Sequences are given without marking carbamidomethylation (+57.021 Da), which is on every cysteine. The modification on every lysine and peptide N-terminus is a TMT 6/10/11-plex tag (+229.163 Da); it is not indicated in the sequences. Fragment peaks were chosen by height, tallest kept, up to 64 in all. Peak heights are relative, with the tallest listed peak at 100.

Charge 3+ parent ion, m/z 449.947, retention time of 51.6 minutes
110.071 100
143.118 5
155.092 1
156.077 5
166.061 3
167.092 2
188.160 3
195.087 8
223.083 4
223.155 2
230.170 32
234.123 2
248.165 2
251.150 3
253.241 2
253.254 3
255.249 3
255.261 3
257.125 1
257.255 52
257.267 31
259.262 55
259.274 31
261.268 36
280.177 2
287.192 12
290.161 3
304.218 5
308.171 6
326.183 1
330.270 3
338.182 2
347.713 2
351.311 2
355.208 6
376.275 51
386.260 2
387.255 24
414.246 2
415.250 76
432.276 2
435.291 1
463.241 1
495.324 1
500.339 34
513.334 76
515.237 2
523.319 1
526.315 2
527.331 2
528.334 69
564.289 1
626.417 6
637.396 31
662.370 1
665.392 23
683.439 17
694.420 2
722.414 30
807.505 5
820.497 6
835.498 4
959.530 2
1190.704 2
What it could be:
1. GQLHGIHK - 99%
Mods: only the fixed ones
Formula: C55[13C]8H104N16[15N]2O14
Calculated monoisotopic mass: 1346.8188 Da
Matched intensity: 68%
Cleavages seen: 7 of 7
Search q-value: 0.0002
Species: Mytilus galloprovincialis
Observed mass: 1346.819 Da
Order not shown by the fragments: none
Interpreted peaks: 376.275: y1, 513.334: y2, 626.417: y3, 683.439: y4, 820.497: y5, 287.192: b1, 415.250: b2, 528.334: b3, 665.392: b4, 722.414: b5, 835.498: b6, 495.324: y2-H2O, 387.255: a2, 500.339: a3, 637.396: a4, 694.420: a5, 807.505: a6, 167.092: internal-HG-CO, 195.087: internal-HG, 223.155: internal-LH-CO, 251.150: internal-LH, 308.171: internal-LHG, 110.071: imm. H, 230.170: tag ion

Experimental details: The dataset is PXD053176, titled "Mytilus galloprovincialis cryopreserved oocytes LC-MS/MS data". Sample species: Mytilus galloprovincialis. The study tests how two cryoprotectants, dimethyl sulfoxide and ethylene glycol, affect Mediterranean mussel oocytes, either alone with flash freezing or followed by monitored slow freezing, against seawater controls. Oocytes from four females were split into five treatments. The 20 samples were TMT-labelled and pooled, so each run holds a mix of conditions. Sample details: material: oocytes; multiplexed conditions: seawater control, DMSO 1.5 M, ethylene glycol 1.5 M, each cryoprotectant with flash freezing or monitored slow freezing; fraction: 6. Protease: trypsin. Acquisition was done on LTQ Orbitrap Elite.